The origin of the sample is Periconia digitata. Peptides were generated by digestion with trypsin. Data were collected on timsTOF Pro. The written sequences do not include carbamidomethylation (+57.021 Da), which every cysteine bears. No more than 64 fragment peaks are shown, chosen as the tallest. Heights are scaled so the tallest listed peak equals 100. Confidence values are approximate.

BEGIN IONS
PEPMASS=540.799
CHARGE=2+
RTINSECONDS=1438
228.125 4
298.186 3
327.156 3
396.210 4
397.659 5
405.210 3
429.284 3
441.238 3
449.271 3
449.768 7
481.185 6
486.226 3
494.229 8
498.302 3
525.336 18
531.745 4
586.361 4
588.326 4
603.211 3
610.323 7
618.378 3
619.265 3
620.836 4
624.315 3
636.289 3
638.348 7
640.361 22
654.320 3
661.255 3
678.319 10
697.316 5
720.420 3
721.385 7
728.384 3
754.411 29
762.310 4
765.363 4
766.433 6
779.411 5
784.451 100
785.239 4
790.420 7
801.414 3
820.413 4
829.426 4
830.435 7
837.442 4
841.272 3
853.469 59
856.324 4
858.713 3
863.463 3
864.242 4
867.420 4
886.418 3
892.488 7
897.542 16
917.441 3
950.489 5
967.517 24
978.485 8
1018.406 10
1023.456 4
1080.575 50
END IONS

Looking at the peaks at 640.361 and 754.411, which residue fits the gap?
Difference 114.050, in line with asparagine (N) (residue mass 114.043).

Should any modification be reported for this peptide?
Modifications to report: none.

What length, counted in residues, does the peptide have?
Length: 10 residues.

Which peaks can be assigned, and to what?
525.336 = y5; 640.361 = y6; 754.411 = y7; 853.469 = y8; 967.517 = y9; 441.238 = b4; 837.442 = b8; 950.489 = y9-NH3; 636.289 = b6-NH3; 820.413 = b8-NH3

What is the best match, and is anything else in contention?
INVNDPLAPK (99%)